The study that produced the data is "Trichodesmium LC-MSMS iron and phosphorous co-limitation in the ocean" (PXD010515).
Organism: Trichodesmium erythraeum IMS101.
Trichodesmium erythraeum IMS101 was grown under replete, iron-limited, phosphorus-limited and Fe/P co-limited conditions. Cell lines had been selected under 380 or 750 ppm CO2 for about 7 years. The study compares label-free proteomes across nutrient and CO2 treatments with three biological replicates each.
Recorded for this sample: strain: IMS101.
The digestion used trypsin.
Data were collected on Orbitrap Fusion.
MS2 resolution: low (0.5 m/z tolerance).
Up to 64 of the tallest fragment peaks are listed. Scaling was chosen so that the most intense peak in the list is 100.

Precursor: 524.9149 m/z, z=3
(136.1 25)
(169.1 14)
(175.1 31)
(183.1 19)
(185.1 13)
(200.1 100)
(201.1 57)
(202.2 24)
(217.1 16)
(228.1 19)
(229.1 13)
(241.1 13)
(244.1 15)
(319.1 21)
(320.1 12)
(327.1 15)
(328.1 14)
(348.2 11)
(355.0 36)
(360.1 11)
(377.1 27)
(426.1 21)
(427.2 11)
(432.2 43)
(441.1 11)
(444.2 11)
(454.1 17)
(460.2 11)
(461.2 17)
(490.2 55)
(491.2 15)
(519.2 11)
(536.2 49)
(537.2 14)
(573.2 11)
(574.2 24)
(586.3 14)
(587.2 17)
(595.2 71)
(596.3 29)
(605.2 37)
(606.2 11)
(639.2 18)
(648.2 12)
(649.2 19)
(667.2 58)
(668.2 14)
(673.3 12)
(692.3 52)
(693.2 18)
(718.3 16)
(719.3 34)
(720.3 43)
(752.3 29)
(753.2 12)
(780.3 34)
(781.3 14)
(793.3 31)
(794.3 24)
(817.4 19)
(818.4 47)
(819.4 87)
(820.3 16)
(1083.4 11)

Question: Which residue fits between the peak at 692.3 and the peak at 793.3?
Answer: The step is 101.0; threonine (T) has residue mass 101.0 and matches it.

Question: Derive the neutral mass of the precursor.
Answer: 1571.723 Da = 3 × (m/z − 1.00728).

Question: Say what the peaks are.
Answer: {"b5": 667.2, "y4": 490.2, "y6": 692.3, "b4": 536.2, "b7-18^2": 432.2, "y5": 605.2, "b6": 780.3, "y7": 793.3, "y1": 175.1, "y3": 377.1, "imm Y": 136.1, "b5-18": 649.2, "y6 iso1": 693.2, "a5": 639.2, "y5-18": 587.2, "y8^2": 454.1, "y4 iso1": 491.2, "b4 iso1": 537.2, "b5 iso1": 668.2, "b6 iso1": 781.3, "y5 iso1": 606.2, "y3-17": 360.1, "b7^2": 441.1, "b9": 1083.4}

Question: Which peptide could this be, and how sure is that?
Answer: {"YRSEMLTSDISDR": "99%"}

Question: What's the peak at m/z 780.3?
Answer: Ion: b6. m/z: 780.3. Corresponds to the first 6 residues (YRSEML), charge 1+.